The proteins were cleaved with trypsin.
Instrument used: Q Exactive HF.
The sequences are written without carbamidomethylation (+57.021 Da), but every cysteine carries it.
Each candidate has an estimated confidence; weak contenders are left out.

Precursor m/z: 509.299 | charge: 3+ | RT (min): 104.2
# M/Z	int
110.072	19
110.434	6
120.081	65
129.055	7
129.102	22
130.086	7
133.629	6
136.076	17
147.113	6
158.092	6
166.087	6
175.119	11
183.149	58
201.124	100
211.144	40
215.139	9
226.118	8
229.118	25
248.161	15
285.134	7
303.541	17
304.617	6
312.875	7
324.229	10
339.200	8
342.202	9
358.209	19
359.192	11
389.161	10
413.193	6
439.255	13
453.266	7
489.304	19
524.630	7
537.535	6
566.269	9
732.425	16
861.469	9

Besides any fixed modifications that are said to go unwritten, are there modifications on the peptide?
No, none.

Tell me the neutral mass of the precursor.
Neutral mass: 1524.875 Da; formula: (m/z − 1.00728) × 3.

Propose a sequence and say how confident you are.
DILPILEGSVIQTK (secure, 99%)

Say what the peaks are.
147.11  y1
248.16  y2
489.30  y4
732.43  y7
861.47  y8
229.12  b2
342.20  b3
439.26  b4
129.10  y1-H2O
130.09  y1-NH3
358.21  y3-H2O
359.19  y3-NH3
201.12  a2
324.23  int ILP